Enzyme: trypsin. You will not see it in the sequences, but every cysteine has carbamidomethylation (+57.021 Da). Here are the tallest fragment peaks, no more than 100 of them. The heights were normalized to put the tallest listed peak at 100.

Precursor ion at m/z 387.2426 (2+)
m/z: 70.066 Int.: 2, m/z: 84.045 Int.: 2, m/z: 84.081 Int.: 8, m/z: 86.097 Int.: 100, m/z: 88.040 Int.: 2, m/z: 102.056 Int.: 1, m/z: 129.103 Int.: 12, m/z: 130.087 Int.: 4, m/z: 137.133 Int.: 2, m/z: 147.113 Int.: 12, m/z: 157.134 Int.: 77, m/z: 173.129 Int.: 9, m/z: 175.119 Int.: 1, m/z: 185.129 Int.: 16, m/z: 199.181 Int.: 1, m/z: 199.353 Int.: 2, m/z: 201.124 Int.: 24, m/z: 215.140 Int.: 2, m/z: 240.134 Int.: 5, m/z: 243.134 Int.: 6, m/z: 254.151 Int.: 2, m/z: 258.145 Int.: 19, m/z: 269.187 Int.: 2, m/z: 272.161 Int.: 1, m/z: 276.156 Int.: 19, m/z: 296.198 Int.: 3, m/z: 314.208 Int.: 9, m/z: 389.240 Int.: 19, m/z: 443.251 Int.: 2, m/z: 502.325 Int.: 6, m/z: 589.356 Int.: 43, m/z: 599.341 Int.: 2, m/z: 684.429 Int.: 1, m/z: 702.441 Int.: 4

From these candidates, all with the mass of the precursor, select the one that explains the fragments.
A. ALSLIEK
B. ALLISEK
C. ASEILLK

Which one? A, ALSLIEK. Ion types: b and y; matched: 8 for A, 5 for B and 2 for C.

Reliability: 0.99
Peak labels: y1 147.113, y2 276.156, y3 389.240, y4 502.325, y5 589.356, y6 702.441, b2 185.129, b3 272.161, y1-H2O 129.103, y1-NH3 130.087, y2-H2O 258.145, y6-H2O 684.429, b3-H2O 254.151, a2 157.134, internal LS-CO 173.129, internal LS 201.124, internal IE-CO 215.140, internal IE 243.134, internal LSL-H2O 296.198, internal LSL 314.208, internal SLIE 443.251, immonium E-H2O 84.045, immonium K-NH3 84.081, immonium L/I 86.097, immonium E 102.056